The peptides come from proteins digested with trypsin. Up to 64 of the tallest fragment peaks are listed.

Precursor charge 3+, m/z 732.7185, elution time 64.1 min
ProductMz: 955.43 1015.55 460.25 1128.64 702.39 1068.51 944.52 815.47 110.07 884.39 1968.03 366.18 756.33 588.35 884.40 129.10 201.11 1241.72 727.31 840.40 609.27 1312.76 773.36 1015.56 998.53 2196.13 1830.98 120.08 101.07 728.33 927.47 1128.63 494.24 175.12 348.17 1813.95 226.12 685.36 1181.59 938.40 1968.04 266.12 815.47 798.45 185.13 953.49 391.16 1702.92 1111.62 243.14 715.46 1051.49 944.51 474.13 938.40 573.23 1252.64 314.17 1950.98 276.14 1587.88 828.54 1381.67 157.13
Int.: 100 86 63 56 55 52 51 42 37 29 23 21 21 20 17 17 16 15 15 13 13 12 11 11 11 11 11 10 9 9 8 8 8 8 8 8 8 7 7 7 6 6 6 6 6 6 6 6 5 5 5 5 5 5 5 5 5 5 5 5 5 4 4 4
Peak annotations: 110.07 -> imm H | 120.08 -> imm F | 157.13 -> internal-AL-28 | 175.12 -> y1 | 185.13 -> internal-AL | 243.14 -> internal-NK | 266.12 -> internal-HQ | 314.17 -> internal-LAE | 348.17 -> b3-18 | 366.18 -> b3 | 391.16 -> internal-QDF | 460.25 -> y4 | 494.24 -> b4 | 588.35 -> y5 | 609.27 -> b5 | 685.36 -> y6-17 | 702.39 -> y6 | 728.33 -> a6 | 756.33 -> b6 | 798.45 -> y7-17 | 815.47 -> y7 | 884.39 -> b7 | 938.40 -> b8-17 | 944.52 -> y8 | 955.43 -> b8 | 998.53 -> y9-17 | 1015.55 -> y9 | 1051.49 -> b9-17 | 1068.51 -> b9 | 1111.62 -> y10-17 | 1128.64 -> y10 | 1181.59 -> b10 | 1241.72 -> y11 | 1252.64 -> b11 | 1312.76 -> y12 | 1381.67 -> b12 | 1587.88 -> y14 | 1702.92 -> y15 | 1813.95 -> y16-17 | 1830.98 -> y16 | 1968.03 -> y17 | 2196.13 -> precursor
Top hit: DIHQDFQALLAELNKPSTR
Estimated confidence: near certain
PTMs: none
Chemical formula: C96H154N28O31
Calculated monoisotopic mass: 2195.1335 Da
Matched intensity: 82%
Bonds covered: 15 of 18
Stretches of unproven order: D1-I2, P16-T18